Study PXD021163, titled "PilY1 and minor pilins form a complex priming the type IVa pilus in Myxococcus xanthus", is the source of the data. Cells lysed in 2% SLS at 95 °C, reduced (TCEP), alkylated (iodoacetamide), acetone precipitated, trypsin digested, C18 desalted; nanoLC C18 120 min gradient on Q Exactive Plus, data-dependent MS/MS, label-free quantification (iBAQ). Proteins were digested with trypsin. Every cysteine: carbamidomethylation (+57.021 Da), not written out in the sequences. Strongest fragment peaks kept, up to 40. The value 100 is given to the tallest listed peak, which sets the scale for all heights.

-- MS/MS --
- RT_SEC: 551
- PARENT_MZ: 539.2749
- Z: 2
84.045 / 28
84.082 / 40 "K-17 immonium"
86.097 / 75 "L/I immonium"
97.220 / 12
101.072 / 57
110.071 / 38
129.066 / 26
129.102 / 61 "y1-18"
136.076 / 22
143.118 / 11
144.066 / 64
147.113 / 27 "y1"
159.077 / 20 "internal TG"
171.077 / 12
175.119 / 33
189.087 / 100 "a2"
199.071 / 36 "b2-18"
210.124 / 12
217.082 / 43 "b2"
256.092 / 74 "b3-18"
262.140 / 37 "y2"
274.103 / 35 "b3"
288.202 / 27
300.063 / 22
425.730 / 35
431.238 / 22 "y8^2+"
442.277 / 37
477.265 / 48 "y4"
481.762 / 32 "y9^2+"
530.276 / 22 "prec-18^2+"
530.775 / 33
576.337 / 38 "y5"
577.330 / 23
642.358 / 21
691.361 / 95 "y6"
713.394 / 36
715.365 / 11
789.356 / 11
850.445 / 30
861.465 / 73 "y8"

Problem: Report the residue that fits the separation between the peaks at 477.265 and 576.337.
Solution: Difference 99.072, in line with valine (V) (residue mass 99.068).

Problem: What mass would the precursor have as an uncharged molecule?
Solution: Applying (m/z − 1.00728) × 2 yields 1076.535 Da.

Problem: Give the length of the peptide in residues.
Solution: The peptide is 10 residues long.

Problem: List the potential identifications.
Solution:
1. DTGLDVSKDK (prob. 0.99)

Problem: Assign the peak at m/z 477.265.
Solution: m/z 477.265 represents y4, namely the last 4 residues (SKDK), charge 1+.

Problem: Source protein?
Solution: Chaperone protein DnaK (dnaK, A0AAE6KSK2), residues 240 to 249.